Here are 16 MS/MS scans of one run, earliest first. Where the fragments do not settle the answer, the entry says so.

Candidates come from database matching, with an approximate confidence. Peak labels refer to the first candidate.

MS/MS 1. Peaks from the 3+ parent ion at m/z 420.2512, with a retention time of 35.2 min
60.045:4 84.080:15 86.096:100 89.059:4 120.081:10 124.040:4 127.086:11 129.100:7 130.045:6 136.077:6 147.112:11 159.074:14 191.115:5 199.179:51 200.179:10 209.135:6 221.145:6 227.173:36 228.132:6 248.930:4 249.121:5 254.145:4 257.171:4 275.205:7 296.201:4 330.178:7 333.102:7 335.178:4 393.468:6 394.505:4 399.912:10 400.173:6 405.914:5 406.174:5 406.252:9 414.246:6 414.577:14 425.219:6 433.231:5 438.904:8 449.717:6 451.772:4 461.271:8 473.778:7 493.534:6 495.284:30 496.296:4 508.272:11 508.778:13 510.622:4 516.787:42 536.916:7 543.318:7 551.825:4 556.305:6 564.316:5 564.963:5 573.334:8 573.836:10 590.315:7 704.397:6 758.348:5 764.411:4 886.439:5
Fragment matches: 86.096 = immonium L/I | 199.179 = a2 | 516.787 = y9²⁺ | 227.173 = b2 | 84.080 = immonium K-NH3 | 159.074 = int SA | 414.577 = precursor-NH3³⁺ | 508.778 = y9-NH3²⁺ 13C | 147.112 = y1 | 508.272 = y9-NH3²⁺ | 573.836 = y10²⁺ 13C | 461.271 = y4 | 573.334 = y10²⁺ | 275.205 = y2 | 590.315 = y5 | 330.178 = int SAK[Carbamyl] | 414.246 = precursor-H2O³⁺ | 564.316 = y10-H2O²⁺ | 60.045 = immonium S | 296.201 = b3-H2O
Candidate: LLSAK[Carbamyl]LEGEKK (70%)

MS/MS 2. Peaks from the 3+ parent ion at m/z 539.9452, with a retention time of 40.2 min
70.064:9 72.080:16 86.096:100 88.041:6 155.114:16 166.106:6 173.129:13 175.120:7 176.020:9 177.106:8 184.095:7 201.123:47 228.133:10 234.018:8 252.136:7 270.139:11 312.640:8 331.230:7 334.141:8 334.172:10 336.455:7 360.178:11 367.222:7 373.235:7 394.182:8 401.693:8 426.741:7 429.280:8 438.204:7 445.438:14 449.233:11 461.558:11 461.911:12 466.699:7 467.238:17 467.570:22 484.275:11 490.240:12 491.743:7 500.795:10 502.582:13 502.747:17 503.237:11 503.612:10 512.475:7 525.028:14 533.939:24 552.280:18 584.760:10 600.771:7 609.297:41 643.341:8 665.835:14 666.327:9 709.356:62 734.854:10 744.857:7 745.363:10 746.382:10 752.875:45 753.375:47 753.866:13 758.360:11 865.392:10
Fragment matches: 86.096 = immonium L/I | 709.356 = y12²⁺ | 201.123 = b2 | 753.375 = y13²⁺ 13C | 752.875 = y13²⁺ | 609.297 = y10²⁺ | 533.939 = precursor-H2O³⁺ | 552.280 = y9²⁺ | 502.747 = y8²⁺ | 72.080 = immonium V | 665.835 = y11²⁺ | 173.129 = a2 | 228.133 = int IN | 175.120 = y1
Candidate: LSSINVEN[Deamidated]VESNRR (70%); or LSSINVENVESN[Deamidated]RR (20%)

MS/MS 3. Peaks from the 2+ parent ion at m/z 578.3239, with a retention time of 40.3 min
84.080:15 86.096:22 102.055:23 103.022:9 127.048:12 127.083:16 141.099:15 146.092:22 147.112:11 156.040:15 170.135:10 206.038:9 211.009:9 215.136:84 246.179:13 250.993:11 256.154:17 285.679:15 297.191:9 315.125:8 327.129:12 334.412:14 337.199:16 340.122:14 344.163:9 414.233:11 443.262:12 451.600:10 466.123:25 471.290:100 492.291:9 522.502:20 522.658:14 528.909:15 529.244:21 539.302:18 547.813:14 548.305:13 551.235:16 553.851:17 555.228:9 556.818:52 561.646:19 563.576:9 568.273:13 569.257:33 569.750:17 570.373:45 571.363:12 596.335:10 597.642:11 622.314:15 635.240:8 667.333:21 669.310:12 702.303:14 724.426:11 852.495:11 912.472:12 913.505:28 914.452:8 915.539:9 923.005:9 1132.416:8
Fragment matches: 471.290 = y5 | 215.136 = a2 | 569.257 = b5-NH3 | 913.505 = y9 | 102.055 = a1 | 86.096 = immonium L/I | 667.333 = b6-H2O | 84.080 = immonium K-NH3 | 285.679 = y6²⁺ | 246.179 = y2 | 568.273 = b5-H2O | 147.112 = y1 | 724.426 = y7-NH3
Candidate: ELGDK[Carbamyl]VPGAVK (90%)
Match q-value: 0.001

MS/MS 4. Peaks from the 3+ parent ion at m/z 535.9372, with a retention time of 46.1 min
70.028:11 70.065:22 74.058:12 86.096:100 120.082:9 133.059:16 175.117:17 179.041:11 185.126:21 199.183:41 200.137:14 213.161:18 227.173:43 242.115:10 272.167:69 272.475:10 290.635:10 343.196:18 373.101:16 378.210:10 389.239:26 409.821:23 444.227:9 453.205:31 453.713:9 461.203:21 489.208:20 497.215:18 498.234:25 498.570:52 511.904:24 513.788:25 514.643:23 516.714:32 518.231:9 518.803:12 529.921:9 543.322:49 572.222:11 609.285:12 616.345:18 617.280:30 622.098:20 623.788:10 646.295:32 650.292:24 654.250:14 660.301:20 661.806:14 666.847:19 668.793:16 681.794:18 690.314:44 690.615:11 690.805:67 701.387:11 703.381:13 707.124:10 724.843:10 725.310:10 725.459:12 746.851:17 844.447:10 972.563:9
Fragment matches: 86.096 = immonium L/I | 272.167 = y5²⁺ | 543.322 = y5 | 690.314 = y14²⁺ | 227.173 = b2 | 199.183 = a2 | 617.280 = y12-H2O²⁺ | 498.234 = y15³⁺ | 70.065 = immonium P | 461.203 = y9-H2O²⁺ | 681.794 = y14-NH3²⁺ | 343.196 = int IGAT | 175.117 = y1 | 746.851 = y15²⁺ | 661.806 = y13²⁺ | 74.058 = immonium T | 701.387 = y7 | 529.921 = precursor-H2O³⁺
Candidate: IIGATNPAESAPGTIR with a calcium ion in place of two protons (+37.947 Da) (unlocalised) (40%)

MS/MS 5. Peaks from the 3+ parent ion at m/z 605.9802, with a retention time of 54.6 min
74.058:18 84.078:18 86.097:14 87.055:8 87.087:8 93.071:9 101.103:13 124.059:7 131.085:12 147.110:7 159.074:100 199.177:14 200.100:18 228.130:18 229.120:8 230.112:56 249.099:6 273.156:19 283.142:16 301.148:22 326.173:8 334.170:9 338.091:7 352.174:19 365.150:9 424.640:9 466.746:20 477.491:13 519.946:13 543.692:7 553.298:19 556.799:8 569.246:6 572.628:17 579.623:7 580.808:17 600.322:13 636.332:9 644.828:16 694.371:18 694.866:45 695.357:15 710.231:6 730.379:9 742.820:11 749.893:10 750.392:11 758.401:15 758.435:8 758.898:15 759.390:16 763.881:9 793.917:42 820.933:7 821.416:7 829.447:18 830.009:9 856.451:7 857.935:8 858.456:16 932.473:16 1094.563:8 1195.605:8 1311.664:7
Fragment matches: no assignments
Candidate: unidentified

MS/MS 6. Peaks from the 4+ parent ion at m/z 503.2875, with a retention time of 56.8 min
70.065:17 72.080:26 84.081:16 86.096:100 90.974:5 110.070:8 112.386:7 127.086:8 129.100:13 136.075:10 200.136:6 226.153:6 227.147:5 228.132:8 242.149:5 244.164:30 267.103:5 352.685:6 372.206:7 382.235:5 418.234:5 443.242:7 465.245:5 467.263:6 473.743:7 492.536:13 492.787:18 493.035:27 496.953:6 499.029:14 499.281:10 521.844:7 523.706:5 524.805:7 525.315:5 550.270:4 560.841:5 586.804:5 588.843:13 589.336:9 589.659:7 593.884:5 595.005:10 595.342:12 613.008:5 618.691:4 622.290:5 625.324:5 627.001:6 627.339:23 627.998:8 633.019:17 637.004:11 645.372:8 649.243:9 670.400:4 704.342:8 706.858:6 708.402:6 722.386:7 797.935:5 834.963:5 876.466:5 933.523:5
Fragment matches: 86.096 = immonium L/I | 244.164 = y2 | 72.080 = immonium V | 70.065 = immonium P | 633.019 = y17³⁺ | 84.081 = immonium K-NH3 | 499.029 = precursor-NH3⁴⁺ | 588.843 = y11²⁺ | 595.342 = y16³⁺ 13C | 499.281 = precursor-NH3⁴⁺ 13C | 595.005 = y16³⁺ | 110.070 = immonium H | 645.372 = y12²⁺ | 228.132 = b2 | 704.342 = b6-NH3 | 524.805 = y9²⁺ | 589.659 = b16³⁺ | 200.136 = a2 | 708.402 = y6 | 226.153 = y2-H2O | 465.245 = int HEVV | 242.149 = int LQ | 550.270 = b5
Candidate: LNNHAK[Carbamyl]LGAVLQHEVVPK (40%)

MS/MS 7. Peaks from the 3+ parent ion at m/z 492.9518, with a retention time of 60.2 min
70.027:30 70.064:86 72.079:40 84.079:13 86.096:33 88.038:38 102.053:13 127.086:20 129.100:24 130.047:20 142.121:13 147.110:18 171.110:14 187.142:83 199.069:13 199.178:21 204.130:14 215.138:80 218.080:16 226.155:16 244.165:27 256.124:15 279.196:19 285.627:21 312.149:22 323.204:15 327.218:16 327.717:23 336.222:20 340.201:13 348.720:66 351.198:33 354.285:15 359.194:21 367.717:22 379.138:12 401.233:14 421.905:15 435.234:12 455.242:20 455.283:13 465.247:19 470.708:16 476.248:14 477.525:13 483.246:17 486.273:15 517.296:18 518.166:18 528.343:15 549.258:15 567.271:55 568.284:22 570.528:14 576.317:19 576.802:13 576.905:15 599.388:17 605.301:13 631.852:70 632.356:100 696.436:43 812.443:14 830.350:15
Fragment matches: 632.356 = y12²⁺ 13C | 70.064 = immonium P | 187.142 = a2 | 215.138 = b2 | 631.852 = y12²⁺ | 348.720 = y6²⁺ | 567.271 = int PGPVTD | 696.436 = y6 | 72.079 = immonium V | 88.038 = immonium D | 351.198 = b4-H2O | 86.096 = immonium L/I | 244.165 = y2 | 147.110 = y1 | 599.388 = y5 | 226.155 = y2-H2O | 528.343 = y4 | 84.079 = immonium K-NH3
Candidate: TLPGPVTDPAK[Carbamyl]LPK (40%)

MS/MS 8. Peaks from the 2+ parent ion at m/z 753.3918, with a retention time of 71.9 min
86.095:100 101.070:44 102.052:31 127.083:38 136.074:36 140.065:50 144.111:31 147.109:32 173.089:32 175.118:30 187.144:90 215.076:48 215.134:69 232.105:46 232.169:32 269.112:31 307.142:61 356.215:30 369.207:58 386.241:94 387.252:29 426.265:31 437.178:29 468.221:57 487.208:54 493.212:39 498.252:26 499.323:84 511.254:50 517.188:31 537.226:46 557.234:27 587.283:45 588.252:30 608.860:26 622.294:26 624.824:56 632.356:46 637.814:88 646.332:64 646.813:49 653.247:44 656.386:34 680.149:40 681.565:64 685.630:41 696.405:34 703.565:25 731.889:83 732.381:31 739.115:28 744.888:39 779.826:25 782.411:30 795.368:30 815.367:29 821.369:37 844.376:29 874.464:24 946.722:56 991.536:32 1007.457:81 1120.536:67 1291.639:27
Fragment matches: 86.095 = immonium L/I | 386.241 = b3 | 187.144 = a2 | 637.814 = y10-NH3²⁺ | 499.323 = b4 | 1007.457 = y8 | 1120.536 = y9 | 646.332 = y10²⁺ | 307.142 = y2 | 369.207 = b3-NH3 | 744.888 = precursor-NH3²⁺ | 493.212 = y4 | 821.369 = y7 | 782.411 = b6-NH3 | 1291.639 = y10
Candidate: TIK[Carbamyl]LWNTLGEC[Carbamidomethyl]K (90%)
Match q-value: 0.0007

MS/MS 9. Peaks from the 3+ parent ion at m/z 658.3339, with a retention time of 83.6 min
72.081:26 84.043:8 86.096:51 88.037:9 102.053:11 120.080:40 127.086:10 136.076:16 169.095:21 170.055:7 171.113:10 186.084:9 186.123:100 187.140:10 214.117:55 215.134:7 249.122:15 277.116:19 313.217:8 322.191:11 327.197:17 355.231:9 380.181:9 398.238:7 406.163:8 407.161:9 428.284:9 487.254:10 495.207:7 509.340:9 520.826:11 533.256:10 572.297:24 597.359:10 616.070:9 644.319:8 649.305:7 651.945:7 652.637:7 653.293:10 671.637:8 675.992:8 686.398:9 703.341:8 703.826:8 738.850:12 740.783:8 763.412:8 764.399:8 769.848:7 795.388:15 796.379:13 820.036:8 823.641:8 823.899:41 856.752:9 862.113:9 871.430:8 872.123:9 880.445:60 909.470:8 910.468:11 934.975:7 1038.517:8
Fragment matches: no assignments
Candidate: unidentified

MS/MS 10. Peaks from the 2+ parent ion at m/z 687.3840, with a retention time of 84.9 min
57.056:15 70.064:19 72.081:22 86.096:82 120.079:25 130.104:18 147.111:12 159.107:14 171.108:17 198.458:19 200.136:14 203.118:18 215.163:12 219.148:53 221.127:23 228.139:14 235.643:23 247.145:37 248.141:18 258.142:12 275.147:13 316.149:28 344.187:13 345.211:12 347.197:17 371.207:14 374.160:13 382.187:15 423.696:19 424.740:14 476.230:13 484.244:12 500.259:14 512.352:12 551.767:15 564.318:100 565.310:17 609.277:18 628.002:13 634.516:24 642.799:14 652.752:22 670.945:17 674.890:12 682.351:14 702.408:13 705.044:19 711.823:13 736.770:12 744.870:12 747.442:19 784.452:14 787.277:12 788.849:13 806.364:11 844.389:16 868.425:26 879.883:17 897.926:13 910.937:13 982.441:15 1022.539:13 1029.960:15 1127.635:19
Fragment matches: 86.096 = immonium L/I | 316.149 = b3 | 72.081 = immonium V | 347.197 = y3 | 784.452 = b7 | 702.408 = y6 | 476.230 = y4 | 147.111 = y1 | 258.142 = y2-H2O
Candidate: VSELELLLEAEK via the M+1 peak (50%)

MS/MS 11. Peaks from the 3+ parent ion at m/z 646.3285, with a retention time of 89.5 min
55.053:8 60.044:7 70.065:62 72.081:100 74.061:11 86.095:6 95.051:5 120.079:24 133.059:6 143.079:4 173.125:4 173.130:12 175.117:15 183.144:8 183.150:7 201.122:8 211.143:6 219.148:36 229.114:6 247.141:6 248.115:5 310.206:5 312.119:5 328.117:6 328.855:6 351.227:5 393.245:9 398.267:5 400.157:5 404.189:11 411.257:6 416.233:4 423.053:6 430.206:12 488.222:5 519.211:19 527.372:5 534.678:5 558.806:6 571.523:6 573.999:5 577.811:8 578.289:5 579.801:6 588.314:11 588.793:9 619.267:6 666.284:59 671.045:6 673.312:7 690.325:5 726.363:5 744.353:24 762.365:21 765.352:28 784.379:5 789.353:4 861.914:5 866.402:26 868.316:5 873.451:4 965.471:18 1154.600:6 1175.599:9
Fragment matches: no assignments
Candidate: no peptide assigned

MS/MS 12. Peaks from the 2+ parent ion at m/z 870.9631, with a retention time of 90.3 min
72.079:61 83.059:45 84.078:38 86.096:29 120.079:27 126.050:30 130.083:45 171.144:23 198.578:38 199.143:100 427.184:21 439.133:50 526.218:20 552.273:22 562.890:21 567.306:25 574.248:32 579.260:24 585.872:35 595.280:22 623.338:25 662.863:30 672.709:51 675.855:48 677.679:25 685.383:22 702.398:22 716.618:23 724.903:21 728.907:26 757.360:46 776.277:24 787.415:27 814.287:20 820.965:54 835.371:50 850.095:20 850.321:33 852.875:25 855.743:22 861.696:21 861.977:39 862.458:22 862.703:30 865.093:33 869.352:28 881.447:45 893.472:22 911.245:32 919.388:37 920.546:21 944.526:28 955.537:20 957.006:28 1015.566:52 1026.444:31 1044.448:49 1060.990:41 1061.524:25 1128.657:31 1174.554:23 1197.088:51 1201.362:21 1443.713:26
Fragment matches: 199.143 = b2 | 72.079 = immonium V | 86.096 = immonium L/I | 120.079 = immonium F | 1443.713 = y13 | 893.472 = y8 | 552.273 = y5 | 862.458 = precursor-NH3²⁺
Candidate: VVVADTLQEIVFNSGK and a sodium ion in place of a proton (+21.982 Da), position not fixed by the fragments (40%)

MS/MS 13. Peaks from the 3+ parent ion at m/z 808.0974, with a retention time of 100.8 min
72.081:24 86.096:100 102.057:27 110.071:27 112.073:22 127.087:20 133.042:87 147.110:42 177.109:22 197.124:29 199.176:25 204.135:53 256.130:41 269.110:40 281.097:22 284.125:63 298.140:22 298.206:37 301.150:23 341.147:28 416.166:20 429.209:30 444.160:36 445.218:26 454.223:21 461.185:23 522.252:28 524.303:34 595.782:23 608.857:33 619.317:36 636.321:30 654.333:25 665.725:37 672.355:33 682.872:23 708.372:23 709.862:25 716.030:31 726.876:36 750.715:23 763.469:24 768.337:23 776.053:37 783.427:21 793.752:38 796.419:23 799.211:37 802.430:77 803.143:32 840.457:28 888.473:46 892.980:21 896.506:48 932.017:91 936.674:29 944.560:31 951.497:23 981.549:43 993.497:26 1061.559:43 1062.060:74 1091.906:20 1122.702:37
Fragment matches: 86.096 = immonium L/I | 932.017 = y18²⁺ | 133.042 = immonium C(cam) | 802.430 = precursor-NH3³⁺ | 1062.060 = y20²⁺ 13C | 284.125 = b2-NH3 | 204.135 = y2 | 896.506 = y17²⁺ | 888.473 = y8 | 1061.559 = y20²⁺ | 981.549 = y19²⁺ | 147.110 = y1 | 444.160 = b3-NH3 | 726.876 = y14²⁺ | 110.071 = immonium H | 709.862 = b13-NH3²⁺ | 72.081 = immonium V | 461.185 = b3 | 301.150 = b2 | 783.427 = y15²⁺
Candidate: K[Carbamyl]EC[Carbamidomethyl]VALLLEHGAAVTLQNLDGK (30%)

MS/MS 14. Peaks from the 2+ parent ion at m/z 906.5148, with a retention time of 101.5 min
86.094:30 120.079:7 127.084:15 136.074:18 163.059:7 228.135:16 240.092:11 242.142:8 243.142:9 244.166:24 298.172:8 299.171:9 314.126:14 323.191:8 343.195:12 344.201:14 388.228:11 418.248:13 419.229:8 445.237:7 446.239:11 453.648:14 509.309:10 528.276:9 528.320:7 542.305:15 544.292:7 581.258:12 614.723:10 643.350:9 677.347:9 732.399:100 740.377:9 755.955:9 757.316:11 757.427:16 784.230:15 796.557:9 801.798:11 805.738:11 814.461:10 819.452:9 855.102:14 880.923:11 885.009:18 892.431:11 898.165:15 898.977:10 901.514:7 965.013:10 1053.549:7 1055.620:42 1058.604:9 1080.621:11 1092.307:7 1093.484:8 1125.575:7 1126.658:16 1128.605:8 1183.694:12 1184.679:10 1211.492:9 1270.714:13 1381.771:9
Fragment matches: 732.399 = y6 | 1055.620 = y9 | 86.094 = immonium L/I | 1126.658 = y10 | 542.305 = b4 | 1270.714 = y12 | 1183.694 = y11 | 1080.621 = b10 | 819.452 = b15²⁺ | 740.377 = b7-NH3 | 528.320 = y9²⁺ | 120.079 = immonium F
Candidate: LWAK[Carbamyl]SGAPLIPLAEFR (35%)

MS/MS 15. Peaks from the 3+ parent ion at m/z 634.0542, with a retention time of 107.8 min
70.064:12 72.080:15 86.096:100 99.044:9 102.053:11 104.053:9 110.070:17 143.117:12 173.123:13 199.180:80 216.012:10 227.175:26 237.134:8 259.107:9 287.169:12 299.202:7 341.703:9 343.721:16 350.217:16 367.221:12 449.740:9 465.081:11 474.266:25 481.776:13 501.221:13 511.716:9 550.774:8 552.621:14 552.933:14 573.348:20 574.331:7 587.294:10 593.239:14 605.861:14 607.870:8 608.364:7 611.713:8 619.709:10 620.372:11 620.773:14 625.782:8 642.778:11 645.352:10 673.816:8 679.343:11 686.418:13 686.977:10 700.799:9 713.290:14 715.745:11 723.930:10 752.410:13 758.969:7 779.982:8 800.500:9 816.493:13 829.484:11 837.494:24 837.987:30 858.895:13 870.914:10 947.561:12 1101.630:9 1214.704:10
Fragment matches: 86.096 = immonium L/I | 199.180 = a2 | 227.175 = b2 | 474.266 = y4 | 837.494 = y15²⁺ | 110.070 = immonium H | 350.217 = int IVH | 72.080 = immonium V | 686.418 = y6 | 70.064 = immonium P | 287.169 = y5²⁺ | 1214.704 = b11 | 1101.630 = b10 | 779.982 = y14²⁺ | 607.870 = b11²⁺
Candidate: LLDIVHPAAK[Carbamyl]ILVDIAR (30%)

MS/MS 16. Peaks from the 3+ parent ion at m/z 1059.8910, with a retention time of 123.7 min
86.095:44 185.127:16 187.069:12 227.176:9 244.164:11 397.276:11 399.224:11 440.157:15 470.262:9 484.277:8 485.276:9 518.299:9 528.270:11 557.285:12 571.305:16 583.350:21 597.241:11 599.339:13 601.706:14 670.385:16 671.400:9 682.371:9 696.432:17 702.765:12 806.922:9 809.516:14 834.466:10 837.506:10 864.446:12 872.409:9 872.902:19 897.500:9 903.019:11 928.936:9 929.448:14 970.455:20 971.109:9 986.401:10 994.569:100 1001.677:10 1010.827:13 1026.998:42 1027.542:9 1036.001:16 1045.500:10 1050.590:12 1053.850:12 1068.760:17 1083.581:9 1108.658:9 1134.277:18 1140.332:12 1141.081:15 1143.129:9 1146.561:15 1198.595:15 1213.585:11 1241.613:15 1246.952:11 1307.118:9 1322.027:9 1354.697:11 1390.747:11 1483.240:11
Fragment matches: 994.569 = y11 | 86.095 = immonium L/I | 583.350 = b6 | 696.432 = b7 | 670.385 = y7 | 1241.613 = y24²⁺ | 1354.697 = y26²⁺ | 1483.240 = y29²⁺ | 399.224 = b4 | 897.500 = y10 | 470.262 = b5
Candidate: IVADALISDC[Carbamidomethyl]SQSVFDLITLPGGIPGAANLK, carrying a sodium ion in place of a proton (+21.982 Da) at an undetermined site (40%)

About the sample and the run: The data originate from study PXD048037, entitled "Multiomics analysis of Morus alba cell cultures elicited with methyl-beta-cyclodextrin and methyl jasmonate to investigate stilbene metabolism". The sample under study is from Morus alba. Morus alba cell suspension cultures were elicited with methyl-beta-cyclodextrin plus methyl jasmonate to study stilbene biosynthesis. Elicited and control cultures were sampled over a time course, and label-free proteomics was run at 24, 48 and 72 hours alongside RNA-seq used to reannotate the genome. Sample details: material: suspension culture cells; extract: total protein, phenol extraction, tryptic digest. Proteins were subjected to digestion with trypsin. These are CID spectra acquired on 6550 iFunnel Q-TOF LC/MS.